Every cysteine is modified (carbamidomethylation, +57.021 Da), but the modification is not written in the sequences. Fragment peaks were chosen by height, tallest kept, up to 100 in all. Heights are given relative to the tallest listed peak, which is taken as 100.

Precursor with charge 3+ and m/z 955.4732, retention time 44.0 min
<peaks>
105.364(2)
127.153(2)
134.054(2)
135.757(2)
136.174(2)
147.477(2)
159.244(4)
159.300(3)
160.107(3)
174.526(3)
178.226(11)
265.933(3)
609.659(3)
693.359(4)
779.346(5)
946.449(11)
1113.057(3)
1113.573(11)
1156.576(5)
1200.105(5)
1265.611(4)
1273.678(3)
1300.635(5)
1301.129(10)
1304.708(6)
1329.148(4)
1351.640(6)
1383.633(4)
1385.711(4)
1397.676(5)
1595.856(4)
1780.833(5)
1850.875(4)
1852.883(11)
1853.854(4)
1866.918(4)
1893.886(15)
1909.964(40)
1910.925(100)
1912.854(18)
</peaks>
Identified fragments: 1385.711: y12 | 693.359: y12^2 | 1595.856: z14 | 1300.635: z23^2 | 779.346: c7 | 1383.633: c12 | 1850.875: c16 | 1301.129: z23^2+i
Assignment: FTAMSSHFTQDLLPEQGIQDAFPKR
Probability correct: 90%
Next best: none in contention
PTMs: none; Chemical formula: C128H194N34O39S; Mass error: +0.5 ppm; Bonds covered: 6 of 24; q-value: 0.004; Precursor neutral mass: 2863.398 Da; Residues the ladder does not order: F1-T2, A3-H7, F8-D11, P14-Q16, G17-R25

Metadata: Sample conditions: run type: standard; material: synthetic tryptic peptide pool. Peptides were fragmented with EThcD and the spectra were recorded on Orbitrap Fusion ETD. No biological sample was used; the peptides were synthesised.